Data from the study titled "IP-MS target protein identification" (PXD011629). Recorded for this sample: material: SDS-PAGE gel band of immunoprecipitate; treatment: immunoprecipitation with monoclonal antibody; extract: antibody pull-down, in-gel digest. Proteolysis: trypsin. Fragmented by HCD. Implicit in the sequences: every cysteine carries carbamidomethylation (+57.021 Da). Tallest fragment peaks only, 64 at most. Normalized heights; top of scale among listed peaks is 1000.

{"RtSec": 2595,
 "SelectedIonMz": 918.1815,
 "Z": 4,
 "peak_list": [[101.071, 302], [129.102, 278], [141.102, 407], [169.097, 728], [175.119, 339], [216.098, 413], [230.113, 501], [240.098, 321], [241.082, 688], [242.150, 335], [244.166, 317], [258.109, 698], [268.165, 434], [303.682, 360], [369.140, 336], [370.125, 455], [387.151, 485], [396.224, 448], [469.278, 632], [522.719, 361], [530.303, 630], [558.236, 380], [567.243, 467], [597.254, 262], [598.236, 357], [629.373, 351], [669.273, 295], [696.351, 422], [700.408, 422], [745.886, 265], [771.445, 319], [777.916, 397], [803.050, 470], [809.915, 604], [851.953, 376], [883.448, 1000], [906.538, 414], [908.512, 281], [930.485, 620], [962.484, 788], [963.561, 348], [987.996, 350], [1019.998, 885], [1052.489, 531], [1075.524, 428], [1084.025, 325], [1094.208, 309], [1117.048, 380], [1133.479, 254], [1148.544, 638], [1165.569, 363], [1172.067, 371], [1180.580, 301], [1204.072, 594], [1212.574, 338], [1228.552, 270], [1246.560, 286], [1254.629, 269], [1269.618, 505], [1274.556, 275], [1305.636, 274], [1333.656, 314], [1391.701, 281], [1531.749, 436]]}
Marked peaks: 101.07 is a1; 175.12 is y1; 230.11 is a2; 240.10 is b2-H2O; 241.08 is b2-NH3; 242.15 is internal LQ; 258.11 is b2; 369.14 is b3-H2O; 370.13 is b3-NH3; 387.15 is b3; 530.30 is y5; 597.25 is b5-H2O; 598.24 is b5-NH3; 629.37 is y6; 669.27 is b6-NH3; 696.35 is y13²⁺; 700.41 is y7; 745.89 is y14²⁺; 771.45 is y8; 777.92 is y16-CH4SO²⁺; 809.92 is y16²⁺; 883.45 is y17²⁺; 908.51 is y9; 930.49 is y19-CH4SO²⁺; 962.48 is y19²⁺; 988.00 is y20-CH4SO²⁺; 1020.00 is y20²⁺; 1084.03 is y21²⁺; 1133.48 is b10; 1148.54 is y22²⁺; 1180.58 is y23-CH4SO²⁺; 1204.07 is y23-NH3²⁺; 1212.57 is y23²⁺; 1228.55 is b11-H2O; 1246.56 is b11; 1254.63 is y12; 1391.70 is y13
Proposed peptide: QEELDAM[Oxidation]TQALQEQDSAFGAVHAQM[Oxidation]HAAVGQLGR
How sure: 99%
Modified residues: oxidation on M7 and oxidation on M25
Molecular formula: C152H241N47O55S2
Intensity explained: 60%
Cleavages seen: 19 of 33
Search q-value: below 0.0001
Protein: Protein PML (PML, P29590)
Protein positions: 237-270
Taxon: Homo sapiens